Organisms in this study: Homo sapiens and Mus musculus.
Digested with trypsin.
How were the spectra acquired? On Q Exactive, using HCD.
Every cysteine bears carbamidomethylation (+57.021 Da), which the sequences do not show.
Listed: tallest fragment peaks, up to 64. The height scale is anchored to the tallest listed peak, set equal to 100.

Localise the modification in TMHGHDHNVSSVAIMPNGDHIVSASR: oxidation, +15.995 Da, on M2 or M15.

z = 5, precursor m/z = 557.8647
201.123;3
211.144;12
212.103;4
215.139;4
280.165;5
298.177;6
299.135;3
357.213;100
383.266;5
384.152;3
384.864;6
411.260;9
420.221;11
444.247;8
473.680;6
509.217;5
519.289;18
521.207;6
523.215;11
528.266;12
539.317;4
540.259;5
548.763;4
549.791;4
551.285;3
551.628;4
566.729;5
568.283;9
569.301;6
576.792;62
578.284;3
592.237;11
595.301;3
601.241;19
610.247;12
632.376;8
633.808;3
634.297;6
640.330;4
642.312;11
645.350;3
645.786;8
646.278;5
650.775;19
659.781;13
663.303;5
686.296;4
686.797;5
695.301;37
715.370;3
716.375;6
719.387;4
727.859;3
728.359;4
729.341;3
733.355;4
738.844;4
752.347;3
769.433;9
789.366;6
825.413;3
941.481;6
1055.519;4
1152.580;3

The evidence from b11++ at 610.247, b12++ at 659.781 and b13++ at 695.301 fits M2 and not M15. The location is M2: TM(+15.99)HGHDHNVSSVAIMPNGDHIVSASR.

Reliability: 99%
Interpreted peaks: int(PN) = 212.103, int(PNGD) = 384.152, y11+++ = 384.864, y4+ = 420.221, b8++ = 473.680, y5+ = 519.289, int(PNGDH) = 521.207, b9++ = 523.215, y10++ = 528.266, b10++ = 566.729, y11-NH3++ = 568.283, y11++ = 576.792, b11-H2O++ = 601.241, b11++ = 610.247, y6+ = 632.376, int(PNGDHI) = 634.297, y12++ = 642.312, b12-H2O++ = 650.775, b12++ = 659.781, b13-H2O++ = 686.296, b13-NH3++ = 686.797, b13++ = 695.301, y7+ = 769.433, b22+++ = 789.366, y9+ = 941.481, y10+ = 1055.519, y11+ = 1152.580